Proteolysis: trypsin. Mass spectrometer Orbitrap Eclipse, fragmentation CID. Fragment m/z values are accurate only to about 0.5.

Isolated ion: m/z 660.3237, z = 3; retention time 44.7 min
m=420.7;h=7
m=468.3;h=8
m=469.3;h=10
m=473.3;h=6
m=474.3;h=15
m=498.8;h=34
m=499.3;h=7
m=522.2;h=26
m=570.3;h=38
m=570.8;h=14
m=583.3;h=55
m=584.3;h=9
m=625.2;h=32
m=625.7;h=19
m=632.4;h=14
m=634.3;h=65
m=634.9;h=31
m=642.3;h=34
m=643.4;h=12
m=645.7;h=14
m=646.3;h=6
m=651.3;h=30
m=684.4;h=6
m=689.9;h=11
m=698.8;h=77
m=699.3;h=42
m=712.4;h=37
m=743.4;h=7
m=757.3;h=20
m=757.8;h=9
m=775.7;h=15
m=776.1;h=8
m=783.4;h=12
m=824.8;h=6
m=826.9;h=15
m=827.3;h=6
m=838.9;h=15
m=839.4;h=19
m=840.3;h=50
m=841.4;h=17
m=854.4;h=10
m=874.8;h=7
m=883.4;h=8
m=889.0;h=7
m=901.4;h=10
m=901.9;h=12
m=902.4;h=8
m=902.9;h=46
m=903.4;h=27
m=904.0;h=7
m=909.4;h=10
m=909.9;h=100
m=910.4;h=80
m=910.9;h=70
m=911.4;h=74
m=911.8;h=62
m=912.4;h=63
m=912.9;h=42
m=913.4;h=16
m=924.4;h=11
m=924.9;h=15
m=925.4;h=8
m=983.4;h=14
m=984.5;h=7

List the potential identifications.
[TMTpro]-YDEAAERPGGYYQR (near certain)

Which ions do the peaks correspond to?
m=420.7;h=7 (y7++)
m=468.3;h=8 (b1)
m=469.3;h=10 (?)
m=473.3;h=6 (?)
m=474.3;h=15 (?)
m=498.8;h=34 (y8++)
m=499.3;h=7 (?)
m=522.2;h=26 (?)
m=570.3;h=38 (b7++)
m=570.8;h=14 (?)
m=583.3;h=55 (b2)
m=584.3;h=9 (b2 13C)
m=625.2;h=32 (?)
m=625.7;h=19 (?)
m=632.4;h=14 (?)
m=634.3;h=65 (y11++)
m=634.9;h=31 (?)
m=642.3;h=34 (?)
m=643.4;h=12 (?)
m=645.7;h=14 (?)
m=646.3;h=6 (?)
m=651.3;h=30 (?)
m=684.4;h=6 (a3)
m=689.9;h=11 (?)
m=698.8;h=77 (y12++)
m=699.3;h=42 (?)
m=712.4;h=37 (b3)
m=743.4;h=7 (y6)
m=757.3;h=20 (b11++)
m=757.8;h=9 (?)
m=775.7;h=15 (?)
m=776.1;h=8 (?)
m=783.4;h=12 (b4)
m=824.8;h=6 (?)
m=826.9;h=15 (?)
m=827.3;h=6 (?)
m=838.9;h=15 (?)
m=839.4;h=19 (b12++)
m=840.3;h=50 (y7)
m=841.4;h=17 (y7 13C)
m=854.4;h=10 (b5)
m=874.8;h=7 (?)
m=883.4;h=8 (?)
m=889.0;h=7 (?)
m=901.4;h=10 (?)
m=901.9;h=12 (?)
m=902.4;h=8 (?)
m=902.9;h=46 (b13++)
m=903.4;h=27 (?)
m=904.0;h=7 (?)
m=909.4;h=10 (?)
m=909.9;h=100 (?)
m=910.4;h=80 (?)
m=910.9;h=70 (?)
m=911.4;h=74 (?)
m=911.8;h=62 (?)
m=912.4;h=63 (?)
m=912.9;h=42 (?)
m=913.4;h=16 (?)
m=924.4;h=11 (?)
m=924.9;h=15 (?)
m=925.4;h=8 (?)
m=983.4;h=14 (b6)
m=984.5;h=7 (b6 13C)

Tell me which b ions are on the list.
b1, b2, b3, b4, b5, b6, b7, b11, b12 and b13.

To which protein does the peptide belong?
Malonyl CoA-acyl carrier protein transacylase (KY5_7334, A0A291QLB3), residues 815 to 828.

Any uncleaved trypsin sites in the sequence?
The peptide contains none.

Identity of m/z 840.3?
The annotation at m/z 840.3 is y7, which stands for the last 7 residues (PGGYYQR), charge 1+.